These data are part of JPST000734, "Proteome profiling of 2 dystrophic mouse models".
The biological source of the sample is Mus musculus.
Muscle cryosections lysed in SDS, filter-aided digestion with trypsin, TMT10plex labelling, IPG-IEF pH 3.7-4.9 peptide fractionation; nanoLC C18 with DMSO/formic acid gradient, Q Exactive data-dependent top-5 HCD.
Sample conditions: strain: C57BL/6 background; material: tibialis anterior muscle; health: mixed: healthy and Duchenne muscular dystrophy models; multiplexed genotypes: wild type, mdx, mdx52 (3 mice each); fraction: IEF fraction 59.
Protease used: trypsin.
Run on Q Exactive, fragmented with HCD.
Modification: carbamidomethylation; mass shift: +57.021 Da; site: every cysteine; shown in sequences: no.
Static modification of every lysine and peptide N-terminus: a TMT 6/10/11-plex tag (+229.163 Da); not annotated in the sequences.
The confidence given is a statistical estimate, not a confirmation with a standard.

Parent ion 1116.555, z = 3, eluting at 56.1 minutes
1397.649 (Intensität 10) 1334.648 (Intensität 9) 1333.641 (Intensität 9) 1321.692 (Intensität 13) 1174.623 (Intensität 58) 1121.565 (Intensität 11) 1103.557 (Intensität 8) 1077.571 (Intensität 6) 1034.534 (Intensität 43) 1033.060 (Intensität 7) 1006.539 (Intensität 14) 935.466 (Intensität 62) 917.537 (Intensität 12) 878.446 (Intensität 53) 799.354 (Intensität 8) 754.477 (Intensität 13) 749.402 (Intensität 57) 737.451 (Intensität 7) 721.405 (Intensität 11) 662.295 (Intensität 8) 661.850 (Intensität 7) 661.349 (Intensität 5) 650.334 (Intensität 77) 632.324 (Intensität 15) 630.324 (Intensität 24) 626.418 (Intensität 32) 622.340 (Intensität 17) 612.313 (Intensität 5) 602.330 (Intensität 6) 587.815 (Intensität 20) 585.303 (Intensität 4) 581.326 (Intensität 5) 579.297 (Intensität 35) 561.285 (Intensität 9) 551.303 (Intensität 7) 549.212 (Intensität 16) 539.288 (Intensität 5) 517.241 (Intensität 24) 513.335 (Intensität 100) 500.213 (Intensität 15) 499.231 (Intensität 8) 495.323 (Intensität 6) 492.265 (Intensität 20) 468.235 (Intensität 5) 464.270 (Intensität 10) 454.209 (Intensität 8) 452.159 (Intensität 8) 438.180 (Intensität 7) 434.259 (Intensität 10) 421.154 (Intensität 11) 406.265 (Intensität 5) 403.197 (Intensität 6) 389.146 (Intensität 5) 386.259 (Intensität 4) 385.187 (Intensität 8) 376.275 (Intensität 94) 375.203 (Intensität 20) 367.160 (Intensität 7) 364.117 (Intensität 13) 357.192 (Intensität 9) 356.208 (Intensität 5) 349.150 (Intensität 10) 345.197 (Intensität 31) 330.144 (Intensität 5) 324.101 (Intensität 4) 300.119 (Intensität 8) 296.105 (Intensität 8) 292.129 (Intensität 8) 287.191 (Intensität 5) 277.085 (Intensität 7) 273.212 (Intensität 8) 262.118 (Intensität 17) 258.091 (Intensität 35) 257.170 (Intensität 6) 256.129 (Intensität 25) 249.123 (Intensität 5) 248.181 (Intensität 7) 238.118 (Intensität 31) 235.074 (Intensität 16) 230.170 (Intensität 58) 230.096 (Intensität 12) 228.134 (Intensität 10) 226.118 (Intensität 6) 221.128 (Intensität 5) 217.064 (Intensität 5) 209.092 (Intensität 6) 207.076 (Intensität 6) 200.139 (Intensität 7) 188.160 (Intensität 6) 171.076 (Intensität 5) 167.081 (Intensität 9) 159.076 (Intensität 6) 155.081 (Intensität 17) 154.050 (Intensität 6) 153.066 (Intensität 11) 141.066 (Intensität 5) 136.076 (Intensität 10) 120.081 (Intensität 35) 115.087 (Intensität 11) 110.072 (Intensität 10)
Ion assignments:
* 376.275 = y(1) +K
* 513.335 = y(2) +H
* 257.170 = y(2)++
* 626.418 = y(3) +I
* 754.477 = y(4) +Q
* 917.537 = y(5) +Y
* 1077.571 = y(6) +C
* 539.288 = y(6)++
* 1174.623 = y(7) +P
* 587.815 = y(7)++
* 1321.692 = y(8) +F
* 661.349 = y(8)++
* 345.197 = b(1) +D
* 492.265 = b(2) +F
* 579.297 = b(3) +S
* 650.334 = b(4) +A
* 749.402 = b(5) +V
* 878.446 = b(6) +E
* 935.466 = b(7) +G
* 1034.534 = b(8) +V
* 1121.565 = b(9) +S
* 1397.649 = b(11) +M(ox)E
* 495.323 = y(2)-H2O
* 737.451 = y(4)-NH3
* 561.285 = b(3)-H2O
* 632.324 = b(4)-H2O
* 1103.557 = b(9)-H2O
* 1333.641 = b(11)-CH4SO
* 464.270 = a(2)
* 551.303 = a(3)
* 622.340 = a(4)
* 721.405 = a(5)
* 1006.539 = a(8)
* 141.066 = internal SA-H2O
* 155.081 = internal PG
* 159.076 = internal SA
* 200.139 = internal NL-CO
* 217.064 = internal SM(ox)-H2O
* 221.128 = internal TF-CO
* 228.134 = internal NL
* 230.096 = internal PC-CO
* 235.074 = internal SM(ox)
* 238.118 = internal PGT-H2O
* 249.123 = internal TF
* 256.129 = internal PGT
* 258.091 = internal PC
* 262.118 = internal FN
* 277.085 = internal M(ox)E
* 292.129 = internal YQ
* 296.105 = internal CY-CO
* 324.101 = internal CY
* 364.117 = internal SM(ox)E
* 375.203 = internal FNL
* 403.197 = internal PGTF
* 421.154 = internal PCY
* 452.159 = internal CYQ
* 517.241 = internal PGTFN
* 549.212 = internal PCYQ
* 630.324 = internal PGTFNL
* 662.295 = internal PCYQI
* 799.354 = internal PCYQIH
* 110.072 = immonium H
* 120.081 = immonium F
* 136.076 = immonium Y
* 230.170 = cleaved tag
* 661.850 = y(8)++ iso1
* 1334.648 = b(11)-CH4SO iso1
Call: DFSAVEGVSM(ox)EPGTFNLFPCYQIHK (prob. 99%)
PTMs: oxidation on M10 | Monoisotopic mass: 3346.6408 Da | Intensity explained: 86% | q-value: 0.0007 | Species: Mus musculus | Neutral mass: 3346.643 Da